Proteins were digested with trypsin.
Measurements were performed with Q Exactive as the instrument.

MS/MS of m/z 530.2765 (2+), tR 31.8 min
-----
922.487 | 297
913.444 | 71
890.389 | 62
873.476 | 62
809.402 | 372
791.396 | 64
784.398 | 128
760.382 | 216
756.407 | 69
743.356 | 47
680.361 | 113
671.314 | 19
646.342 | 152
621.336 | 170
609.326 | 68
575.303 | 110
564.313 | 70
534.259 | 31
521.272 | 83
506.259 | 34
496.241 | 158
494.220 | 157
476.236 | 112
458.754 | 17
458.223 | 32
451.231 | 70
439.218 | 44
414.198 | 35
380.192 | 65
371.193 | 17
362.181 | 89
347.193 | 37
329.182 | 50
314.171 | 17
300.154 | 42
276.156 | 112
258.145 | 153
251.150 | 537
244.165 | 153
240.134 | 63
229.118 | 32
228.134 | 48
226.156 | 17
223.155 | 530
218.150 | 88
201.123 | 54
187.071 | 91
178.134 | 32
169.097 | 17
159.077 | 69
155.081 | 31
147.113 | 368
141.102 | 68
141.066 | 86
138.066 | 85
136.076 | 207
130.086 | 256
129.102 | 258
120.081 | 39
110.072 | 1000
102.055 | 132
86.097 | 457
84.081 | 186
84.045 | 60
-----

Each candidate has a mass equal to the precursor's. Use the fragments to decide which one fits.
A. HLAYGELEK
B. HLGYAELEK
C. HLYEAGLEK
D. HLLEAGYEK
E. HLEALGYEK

HLEALGYEK, candidate E. In terms of matched b and y ions, the counts are 9 for A, 8 for B, 9 for C, 11 for D and 15 for E.

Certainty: 0.99
Ions assigned:
imm E-H2O: 84.045
imm K-NH3: 84.081
imm L/I: 86.097
imm E: 102.055
imm H: 110.072
y1-H2O: 129.102
y1-NH3: 130.086
imm Y: 136.076
y1: 147.113
a2: 223.155
b2: 251.150
y2-H2O: 258.145
y2: 276.156
int. LEA: 314.171
b3-H2O: 362.181
int. EALG: 371.193
b3: 380.192
y3: 439.218
b4: 451.231
y4: 496.241
precursor-H2O^2: 521.272
b5: 564.313
y5: 609.326
b6: 621.336
y6: 680.361
a7: 756.407
b7: 784.398
y7-H2O: 791.396
y7: 809.402
b8: 913.444
y8: 922.487